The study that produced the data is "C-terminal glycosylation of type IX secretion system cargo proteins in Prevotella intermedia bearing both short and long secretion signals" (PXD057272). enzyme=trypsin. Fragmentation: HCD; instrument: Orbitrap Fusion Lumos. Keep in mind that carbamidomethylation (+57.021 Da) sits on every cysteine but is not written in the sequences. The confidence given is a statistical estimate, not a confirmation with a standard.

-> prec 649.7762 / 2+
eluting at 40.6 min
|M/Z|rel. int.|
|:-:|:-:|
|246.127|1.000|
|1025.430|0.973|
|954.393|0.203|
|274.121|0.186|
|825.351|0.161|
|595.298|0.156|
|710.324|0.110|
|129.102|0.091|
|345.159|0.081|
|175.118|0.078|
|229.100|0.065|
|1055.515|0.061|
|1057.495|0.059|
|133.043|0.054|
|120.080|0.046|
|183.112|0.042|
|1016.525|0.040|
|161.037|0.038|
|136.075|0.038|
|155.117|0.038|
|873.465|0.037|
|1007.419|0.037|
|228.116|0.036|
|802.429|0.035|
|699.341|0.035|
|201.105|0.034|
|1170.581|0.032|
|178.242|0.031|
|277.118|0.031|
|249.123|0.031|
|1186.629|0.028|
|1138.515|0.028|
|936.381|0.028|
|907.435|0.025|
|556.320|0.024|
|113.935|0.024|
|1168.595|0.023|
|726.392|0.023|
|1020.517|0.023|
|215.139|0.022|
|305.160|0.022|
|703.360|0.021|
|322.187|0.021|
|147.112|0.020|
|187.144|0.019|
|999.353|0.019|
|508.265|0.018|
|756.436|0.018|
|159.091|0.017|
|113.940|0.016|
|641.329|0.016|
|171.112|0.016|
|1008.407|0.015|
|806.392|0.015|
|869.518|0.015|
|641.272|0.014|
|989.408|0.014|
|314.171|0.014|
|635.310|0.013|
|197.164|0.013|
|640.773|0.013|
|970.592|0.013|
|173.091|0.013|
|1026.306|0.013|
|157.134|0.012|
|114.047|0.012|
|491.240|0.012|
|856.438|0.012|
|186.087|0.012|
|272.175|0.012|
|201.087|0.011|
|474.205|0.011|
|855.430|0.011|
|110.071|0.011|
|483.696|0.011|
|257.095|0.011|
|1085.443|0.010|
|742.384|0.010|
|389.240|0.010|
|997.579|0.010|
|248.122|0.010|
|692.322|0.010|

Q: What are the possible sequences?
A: CIAEDDSWFR, probability 99%

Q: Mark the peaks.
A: 175.118 y1, 322.187 y2, 508.265 y3, 595.298 y4, 710.324 y5, 825.351 y6, 954.393 y7, 1025.430 y8, 1138.515 y9, 274.121 b2, 345.159 b3, 474.205 b4, 305.160 y2-NH3, 491.240 y3-NH3, 936.381 y7-H2O, 1007.419 y8-H2O, 1008.407 y8-NH3, 133.043 a1, 246.127 a2, 640.773 p-H2O²⁺, 173.091 int. AE-CO, 201.087 int. AE, 314.171 int. IAE, 120.080 Imm-F, 159.091 Imm-W, 641.272 p-H2O²⁺+i

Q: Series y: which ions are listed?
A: y1, y2, y3, y4, y5, y6, y7, y8 and y9.

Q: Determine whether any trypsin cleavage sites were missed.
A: None were missed.

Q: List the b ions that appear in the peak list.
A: b2, b3 and b4.

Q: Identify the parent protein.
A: Lipocalin-like domain-containing protein (CLI71_06360, A0A2A6EFJ4), residues 172 to 181.